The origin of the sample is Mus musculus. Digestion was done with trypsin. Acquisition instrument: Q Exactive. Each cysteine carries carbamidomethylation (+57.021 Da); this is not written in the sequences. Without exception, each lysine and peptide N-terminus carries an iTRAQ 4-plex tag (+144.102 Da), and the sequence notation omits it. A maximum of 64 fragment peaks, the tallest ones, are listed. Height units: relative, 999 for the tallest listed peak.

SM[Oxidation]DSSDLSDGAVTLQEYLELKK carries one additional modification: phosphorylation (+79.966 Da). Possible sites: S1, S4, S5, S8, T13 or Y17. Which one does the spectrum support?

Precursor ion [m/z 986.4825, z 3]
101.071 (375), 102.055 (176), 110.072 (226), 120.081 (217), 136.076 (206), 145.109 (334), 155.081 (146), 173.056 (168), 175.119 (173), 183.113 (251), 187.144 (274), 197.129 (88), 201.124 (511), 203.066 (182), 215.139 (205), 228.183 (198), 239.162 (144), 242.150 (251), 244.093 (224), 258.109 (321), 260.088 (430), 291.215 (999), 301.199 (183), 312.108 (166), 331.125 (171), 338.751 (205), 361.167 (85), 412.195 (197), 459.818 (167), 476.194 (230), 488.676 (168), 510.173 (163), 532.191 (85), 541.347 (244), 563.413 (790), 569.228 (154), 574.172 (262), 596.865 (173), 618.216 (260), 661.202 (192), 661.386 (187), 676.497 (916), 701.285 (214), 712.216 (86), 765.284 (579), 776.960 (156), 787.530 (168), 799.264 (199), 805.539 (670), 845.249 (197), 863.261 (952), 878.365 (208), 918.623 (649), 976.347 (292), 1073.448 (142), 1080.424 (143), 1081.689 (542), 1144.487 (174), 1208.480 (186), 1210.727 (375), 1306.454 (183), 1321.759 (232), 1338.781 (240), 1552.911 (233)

Take b1 at 312.108 and b3 at 574.172: this evidence fits S1 and not S4. Fits S1, not S5: b1 at 312.108, b3 at 574.172 and b4 at 661.202. b3 at 574.172, b6 at 863.261 and b7 at 976.347 can be explained by S1 but not by S8. The peptide is S[Phospho]M[Oxidation]DSSDLSDGAVTLQEYLELKK, with the modification on S1.

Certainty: firm
Explained peaks: y1 at 291.215; y2 at 563.413; y3 at 676.497; y3++ at 338.751; y4 at 805.539; y5 at 918.623; y5++ at 459.818; y6 at 1081.689; y6++ at 541.347; y7 at 1210.727; y8 at 1338.781; y10 at 1552.911; y10++ at 776.960; b1 at 312.108; b3 at 574.172; b4 at 661.202; b6 at 863.261; b7 at 976.347; b11 at 1306.454; y4-H2O at 787.530; y7-H2O++ at 596.865; y8-NH3 at 1321.759; y8-NH3++ at 661.386; b2-H3PO4 at 361.167; b3-H3PO4 at 476.194; b3-CH4SO at 510.173; b6-H3PO4 at 765.284; b6-CH4SO at 799.264; b6-H2O at 845.249; b7-H3PO4 at 878.365; b9-H3PO4 at 1080.424; b11-H3PO4 at 1208.480; int. DG at 173.056; int. LS-H2O at 183.113; int. TL-CO at 187.144; int. TL-H2O at 197.129; int. LS at 201.124; int. DS at 203.066; int. TL at 215.139; int. LQ at 242.150; int. DGA at 244.093; int. QE at 258.109; int. SDG at 260.088; int. SDGA at 331.125; imm Q at 101.071; imm E at 102.055; imm Y at 136.076; intact tag at 145.109